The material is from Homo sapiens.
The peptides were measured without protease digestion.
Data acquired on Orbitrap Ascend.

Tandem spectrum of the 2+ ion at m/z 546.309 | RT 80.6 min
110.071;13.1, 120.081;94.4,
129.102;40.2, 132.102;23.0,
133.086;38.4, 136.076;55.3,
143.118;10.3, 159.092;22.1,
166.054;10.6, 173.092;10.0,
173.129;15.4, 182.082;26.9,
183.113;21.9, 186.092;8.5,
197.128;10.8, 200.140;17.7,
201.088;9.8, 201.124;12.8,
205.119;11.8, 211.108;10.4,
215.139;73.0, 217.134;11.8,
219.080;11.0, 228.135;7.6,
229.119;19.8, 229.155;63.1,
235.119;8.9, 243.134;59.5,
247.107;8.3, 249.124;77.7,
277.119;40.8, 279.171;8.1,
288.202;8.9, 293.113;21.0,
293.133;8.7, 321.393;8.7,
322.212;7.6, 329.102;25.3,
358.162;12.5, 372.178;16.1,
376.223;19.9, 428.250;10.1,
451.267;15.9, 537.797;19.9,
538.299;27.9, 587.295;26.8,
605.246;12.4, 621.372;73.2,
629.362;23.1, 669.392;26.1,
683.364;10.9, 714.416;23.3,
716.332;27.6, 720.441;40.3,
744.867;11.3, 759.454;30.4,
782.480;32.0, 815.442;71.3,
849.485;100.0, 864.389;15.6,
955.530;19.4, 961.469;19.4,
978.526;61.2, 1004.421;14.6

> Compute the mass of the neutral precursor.
1090.603 Da, obtained as 2 × (m/z − 1.00728).

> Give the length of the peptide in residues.
9 residues in total.

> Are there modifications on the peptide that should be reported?
No modification to report.

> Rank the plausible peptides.
1. IEEVGIYRI [99%]

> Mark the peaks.
849.485 is y7 | 621.372 is y5 | 215.139 is a2 | 978.526 is y8 | 243.134 is b2 | 136.076 is imm Y | 720.441 is y6 | 132.102 is y1 | 537.797 is p-NH3++ | 372.178 is b3 | 451.267 is y3 | 358.162 is internal-EEV | 288.202 is y2

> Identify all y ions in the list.
y1, y2, y3, y5, y6, y7 and y8.

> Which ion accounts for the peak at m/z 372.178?
The ion observed at m/z 372.178 is b3. It represents the first 3 residues (IEE), charge 1+.

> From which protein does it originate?
Active breakpoint cluster region-related protein (ABR, Q12979), residues 676 to 684.